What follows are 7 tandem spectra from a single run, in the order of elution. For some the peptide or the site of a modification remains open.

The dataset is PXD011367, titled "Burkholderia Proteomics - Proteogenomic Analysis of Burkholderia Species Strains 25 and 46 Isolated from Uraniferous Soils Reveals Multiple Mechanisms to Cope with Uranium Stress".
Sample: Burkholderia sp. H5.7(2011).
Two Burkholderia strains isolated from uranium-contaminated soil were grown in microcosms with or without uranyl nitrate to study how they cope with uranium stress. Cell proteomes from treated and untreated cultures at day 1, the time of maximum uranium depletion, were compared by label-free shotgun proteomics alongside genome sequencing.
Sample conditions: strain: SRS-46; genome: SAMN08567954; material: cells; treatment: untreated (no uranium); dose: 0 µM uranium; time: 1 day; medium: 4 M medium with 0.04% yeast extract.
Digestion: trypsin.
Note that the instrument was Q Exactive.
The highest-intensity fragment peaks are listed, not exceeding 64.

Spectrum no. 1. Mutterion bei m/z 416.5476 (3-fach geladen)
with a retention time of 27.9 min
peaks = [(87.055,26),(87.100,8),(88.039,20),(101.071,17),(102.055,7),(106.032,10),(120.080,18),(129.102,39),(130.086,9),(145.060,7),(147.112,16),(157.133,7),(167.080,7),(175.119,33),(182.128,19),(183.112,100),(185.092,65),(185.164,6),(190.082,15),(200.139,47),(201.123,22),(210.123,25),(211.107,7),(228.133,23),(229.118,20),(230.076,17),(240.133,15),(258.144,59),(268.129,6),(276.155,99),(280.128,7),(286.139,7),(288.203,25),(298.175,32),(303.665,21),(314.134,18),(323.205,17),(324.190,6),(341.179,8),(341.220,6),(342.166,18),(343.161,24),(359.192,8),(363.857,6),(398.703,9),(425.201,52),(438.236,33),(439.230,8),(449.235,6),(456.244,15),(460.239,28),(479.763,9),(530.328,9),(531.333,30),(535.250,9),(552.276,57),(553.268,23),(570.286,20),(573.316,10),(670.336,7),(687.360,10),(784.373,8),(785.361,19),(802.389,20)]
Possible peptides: unknown

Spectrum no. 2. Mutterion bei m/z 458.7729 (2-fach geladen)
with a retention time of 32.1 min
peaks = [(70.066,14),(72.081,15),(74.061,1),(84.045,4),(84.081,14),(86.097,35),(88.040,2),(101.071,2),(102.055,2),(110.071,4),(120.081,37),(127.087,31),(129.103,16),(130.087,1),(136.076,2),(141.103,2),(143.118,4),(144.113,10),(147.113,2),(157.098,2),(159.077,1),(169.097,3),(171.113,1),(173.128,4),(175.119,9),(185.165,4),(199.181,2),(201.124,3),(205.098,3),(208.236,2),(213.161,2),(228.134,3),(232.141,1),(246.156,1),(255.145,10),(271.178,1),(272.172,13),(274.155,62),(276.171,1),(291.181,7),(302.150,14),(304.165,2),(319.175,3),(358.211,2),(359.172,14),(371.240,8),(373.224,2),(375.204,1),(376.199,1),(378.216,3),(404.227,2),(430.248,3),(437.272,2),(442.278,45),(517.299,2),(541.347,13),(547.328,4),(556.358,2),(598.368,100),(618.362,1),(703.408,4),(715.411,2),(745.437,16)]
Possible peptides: not identified

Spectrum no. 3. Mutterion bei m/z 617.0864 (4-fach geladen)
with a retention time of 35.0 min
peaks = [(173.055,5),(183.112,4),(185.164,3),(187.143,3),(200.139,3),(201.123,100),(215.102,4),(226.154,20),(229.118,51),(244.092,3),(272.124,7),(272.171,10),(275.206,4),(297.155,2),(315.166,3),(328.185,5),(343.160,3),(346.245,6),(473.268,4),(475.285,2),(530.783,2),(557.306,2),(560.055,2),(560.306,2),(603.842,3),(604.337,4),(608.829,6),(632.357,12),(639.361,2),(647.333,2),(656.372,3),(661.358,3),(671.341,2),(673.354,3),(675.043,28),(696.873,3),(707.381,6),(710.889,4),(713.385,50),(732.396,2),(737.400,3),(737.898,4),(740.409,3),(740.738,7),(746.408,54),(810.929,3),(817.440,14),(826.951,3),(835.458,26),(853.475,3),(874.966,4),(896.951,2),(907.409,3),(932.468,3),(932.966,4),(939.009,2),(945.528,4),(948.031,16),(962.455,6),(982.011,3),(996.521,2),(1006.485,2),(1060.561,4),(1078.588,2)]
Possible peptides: not identified

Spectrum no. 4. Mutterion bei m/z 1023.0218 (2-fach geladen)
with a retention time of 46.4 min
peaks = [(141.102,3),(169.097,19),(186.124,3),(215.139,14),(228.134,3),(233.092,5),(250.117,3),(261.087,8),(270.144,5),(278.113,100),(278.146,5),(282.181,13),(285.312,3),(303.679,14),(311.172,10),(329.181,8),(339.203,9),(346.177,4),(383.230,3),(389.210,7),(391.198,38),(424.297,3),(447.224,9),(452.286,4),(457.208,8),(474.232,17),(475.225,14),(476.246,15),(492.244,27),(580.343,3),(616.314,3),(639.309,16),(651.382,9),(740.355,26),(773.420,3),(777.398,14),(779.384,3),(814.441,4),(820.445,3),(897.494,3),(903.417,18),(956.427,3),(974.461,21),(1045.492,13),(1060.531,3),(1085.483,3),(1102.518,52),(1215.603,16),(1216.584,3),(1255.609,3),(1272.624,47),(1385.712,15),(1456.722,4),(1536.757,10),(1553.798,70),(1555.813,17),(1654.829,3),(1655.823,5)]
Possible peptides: unidentified

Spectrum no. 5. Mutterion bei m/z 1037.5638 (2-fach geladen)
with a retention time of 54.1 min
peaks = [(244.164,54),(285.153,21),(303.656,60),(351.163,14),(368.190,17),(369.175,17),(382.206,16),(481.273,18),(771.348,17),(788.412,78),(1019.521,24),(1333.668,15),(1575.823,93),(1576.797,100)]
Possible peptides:
- QGVTLPPAGEYGVGMIFLPK (60%)
- anything else (40%)
Annotation: y2 = 244.16; y15 = 1575.82; y15++ = 788.41; b3 = 285.15; b4-H2O = 368.19; b4-NH3 = 369.18; b5-H2O = 481.27

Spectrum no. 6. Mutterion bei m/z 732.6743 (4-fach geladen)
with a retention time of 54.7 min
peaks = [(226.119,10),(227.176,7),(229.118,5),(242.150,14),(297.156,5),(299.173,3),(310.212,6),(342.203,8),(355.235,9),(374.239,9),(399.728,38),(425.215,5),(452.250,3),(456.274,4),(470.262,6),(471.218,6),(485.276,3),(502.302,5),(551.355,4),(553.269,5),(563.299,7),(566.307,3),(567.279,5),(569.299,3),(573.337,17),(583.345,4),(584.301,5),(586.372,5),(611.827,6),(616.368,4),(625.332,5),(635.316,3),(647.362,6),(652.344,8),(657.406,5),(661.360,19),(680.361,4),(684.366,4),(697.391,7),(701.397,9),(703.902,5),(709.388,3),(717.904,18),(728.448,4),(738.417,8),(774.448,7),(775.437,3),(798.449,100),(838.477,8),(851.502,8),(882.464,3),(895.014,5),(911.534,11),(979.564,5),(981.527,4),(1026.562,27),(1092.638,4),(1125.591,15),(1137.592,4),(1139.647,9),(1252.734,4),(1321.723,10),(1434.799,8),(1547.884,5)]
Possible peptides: unassigned

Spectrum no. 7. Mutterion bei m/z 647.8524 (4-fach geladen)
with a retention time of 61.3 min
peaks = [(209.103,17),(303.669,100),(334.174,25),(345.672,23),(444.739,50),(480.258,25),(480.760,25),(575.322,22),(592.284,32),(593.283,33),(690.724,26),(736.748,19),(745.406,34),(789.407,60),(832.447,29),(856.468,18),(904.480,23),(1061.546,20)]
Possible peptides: unidentified